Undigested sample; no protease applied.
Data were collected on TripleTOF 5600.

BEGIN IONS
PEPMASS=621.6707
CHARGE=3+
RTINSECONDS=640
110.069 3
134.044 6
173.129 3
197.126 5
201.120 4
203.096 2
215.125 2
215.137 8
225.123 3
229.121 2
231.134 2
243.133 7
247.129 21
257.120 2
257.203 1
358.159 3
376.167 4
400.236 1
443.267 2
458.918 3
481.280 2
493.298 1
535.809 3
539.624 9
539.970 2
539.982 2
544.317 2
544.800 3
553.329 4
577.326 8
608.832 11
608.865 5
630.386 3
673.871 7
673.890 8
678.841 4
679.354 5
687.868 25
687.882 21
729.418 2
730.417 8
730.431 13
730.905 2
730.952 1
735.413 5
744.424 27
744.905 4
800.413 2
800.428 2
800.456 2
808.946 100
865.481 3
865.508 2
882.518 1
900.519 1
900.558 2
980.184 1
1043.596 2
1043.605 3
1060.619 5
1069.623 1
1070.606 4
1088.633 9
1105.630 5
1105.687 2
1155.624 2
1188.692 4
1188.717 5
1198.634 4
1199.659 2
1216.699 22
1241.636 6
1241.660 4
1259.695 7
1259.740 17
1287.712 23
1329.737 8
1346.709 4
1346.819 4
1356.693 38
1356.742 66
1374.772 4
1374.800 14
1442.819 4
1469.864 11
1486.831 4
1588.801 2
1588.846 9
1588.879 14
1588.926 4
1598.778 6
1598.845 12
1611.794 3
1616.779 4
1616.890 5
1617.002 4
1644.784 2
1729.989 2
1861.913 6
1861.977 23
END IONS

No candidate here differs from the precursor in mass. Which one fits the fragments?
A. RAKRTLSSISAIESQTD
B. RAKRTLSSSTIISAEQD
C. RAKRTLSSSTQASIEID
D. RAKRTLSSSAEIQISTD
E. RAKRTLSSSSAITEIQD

RAKRTLSSSTQASIEID, candidate C.

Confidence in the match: 95%
Peak assignments:
mz,ion
134.044,y(1)
173.129,LS-CO internal
197.126,TL-H2O internal
201.120,LS internal
215.137,TL internal
225.123,IE-H2O internal
229.121,y(2)-H2O
243.133,IE internal
247.129,y(2)
358.159,y(3)-H2O
376.167,y(3)
535.809,b(10)-H2O++
544.800,b(10)++
608.832,b(11)++
679.354,b(13)-NH3++
687.882,b(13)++
735.413,b(14)-H2O++
744.424,b(14)++
800.428,b(15)-NH3++
808.946,b(15)++
865.481,b(16)++
882.518,b(8)-H2O
900.519,b(8)
1060.619,a(10)
1070.606,b(10)-H2O
1088.633,b(10)
1188.692,a(11)
1198.634,b(11)-H2O
1199.659,b(11)-NH3
1216.699,b(11)
1259.740,a(12)
1287.712,b(12)
1356.742,b(13)-H2O
1374.772,b(13)
1469.864,b(14)-H2O
1588.879,a(15)
1598.845,b(15)-H2O
1616.890,b(15)
1729.989,b(16)